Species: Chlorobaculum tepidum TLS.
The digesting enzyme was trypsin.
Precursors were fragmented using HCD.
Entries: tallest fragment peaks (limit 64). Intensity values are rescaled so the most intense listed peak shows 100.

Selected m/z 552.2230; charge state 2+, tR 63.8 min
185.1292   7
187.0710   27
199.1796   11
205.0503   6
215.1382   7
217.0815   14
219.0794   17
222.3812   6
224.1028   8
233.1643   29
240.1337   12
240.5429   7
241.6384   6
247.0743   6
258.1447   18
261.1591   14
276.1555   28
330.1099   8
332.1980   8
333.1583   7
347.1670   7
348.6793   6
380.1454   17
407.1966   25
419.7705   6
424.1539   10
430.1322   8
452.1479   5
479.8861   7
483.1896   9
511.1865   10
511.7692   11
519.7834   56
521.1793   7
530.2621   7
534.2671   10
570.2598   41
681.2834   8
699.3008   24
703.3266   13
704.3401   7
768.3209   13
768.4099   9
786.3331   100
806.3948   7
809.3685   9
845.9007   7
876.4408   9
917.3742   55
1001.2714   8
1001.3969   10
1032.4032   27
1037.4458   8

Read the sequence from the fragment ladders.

Precursor m/z = 552.2230, charge = 2+, neutral mass = 1102.431 Da.

y ladder (C-terminus first), start = water + proton (19.018):
y2 276.1555: +257.1377 = a mass that would fit E + K, or R + T
y3 407.1966: +131.0411 = M
y4 570.2598: +163.0632 = Y
y5 699.3008: +129.0410 = E
y6 786.3331: +87.0323 = S
y7 917.3742: +131.0411 = M
y8 1032.4032: +115.0290 = D
The last y ion falls 71.04 short of MH+, which corresponds to A

From these steps alone: ADMSEYM[257.1377 Da].

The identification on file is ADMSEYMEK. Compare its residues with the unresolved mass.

257.1377 = EK (calculated 257.138)
Total: 1102.431 Da calculated, 1102.431 Da from the precursor.

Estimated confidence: confident
Labelled peaks: y2 at 276.1555; y3 at 407.1966; y4 at 570.2598; y5 at 699.3008; y6 at 786.3331; y7 at 917.3742; y8 at 1032.4032; b2 at 187.0710; y2-H2O at 258.1447; y6-H2O at 768.3209; internal-SE at 217.0815; internal-MS at 219.0794; internal-DM at 247.0743; internal-SEY at 380.1454; internal-EYM at 424.1539; internal-MSEY at 511.1865